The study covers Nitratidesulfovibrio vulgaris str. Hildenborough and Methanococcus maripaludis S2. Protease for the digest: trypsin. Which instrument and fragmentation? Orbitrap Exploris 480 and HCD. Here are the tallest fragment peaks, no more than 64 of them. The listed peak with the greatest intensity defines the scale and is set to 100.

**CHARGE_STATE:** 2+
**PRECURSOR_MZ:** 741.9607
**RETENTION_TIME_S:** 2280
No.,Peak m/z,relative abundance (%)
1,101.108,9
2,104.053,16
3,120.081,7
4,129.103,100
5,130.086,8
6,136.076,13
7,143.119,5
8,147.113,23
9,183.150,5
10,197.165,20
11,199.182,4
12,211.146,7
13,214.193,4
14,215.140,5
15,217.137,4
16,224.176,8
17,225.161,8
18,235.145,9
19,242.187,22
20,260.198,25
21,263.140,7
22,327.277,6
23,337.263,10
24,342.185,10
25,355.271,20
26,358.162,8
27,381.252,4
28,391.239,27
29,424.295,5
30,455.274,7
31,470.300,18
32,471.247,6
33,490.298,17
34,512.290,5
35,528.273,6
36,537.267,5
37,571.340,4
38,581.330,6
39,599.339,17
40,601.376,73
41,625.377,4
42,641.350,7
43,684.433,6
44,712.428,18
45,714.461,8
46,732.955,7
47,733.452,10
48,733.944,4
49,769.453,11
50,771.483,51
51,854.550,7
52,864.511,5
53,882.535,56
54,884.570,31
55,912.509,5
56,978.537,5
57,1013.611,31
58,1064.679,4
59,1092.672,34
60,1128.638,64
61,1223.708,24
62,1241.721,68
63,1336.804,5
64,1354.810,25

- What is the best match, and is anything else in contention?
    KLIDEIGLPIMLK (confidence 99%)

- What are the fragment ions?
  a1 101.108
imm. M 104.053
y1-H2O 129.103
y1-NH3 130.086
y1 147.113
int(LP-CO) 183.150
int(LP) 211.146
a2 214.193
b2-H2O 224.176
b2-NH3 225.161
b2 242.187
y2 260.198
a3 327.277
b3-H2O 337.263
int(PIM) 342.185
b3 355.271
int(IDE) 358.162
int(IGLP) 381.252
y3 391.239
int(LPIM) 455.274
b4 470.300
int(LIDE) 471.247
b9++ 490.298
b5-H2O 581.330
b5 599.339
y5 601.376
a6 684.433
b6 712.428
y6 714.461
precursor-H2O++ 732.955
precursor-H2O++ isotope 733.452
b7 769.453
y7 771.483
b8 882.535
y8 884.570
y9 1013.611
a10 1064.679
b10 1092.672
y10 1128.638
b11 1223.708
y11 1241.721
b12 1336.804
y12 1354.810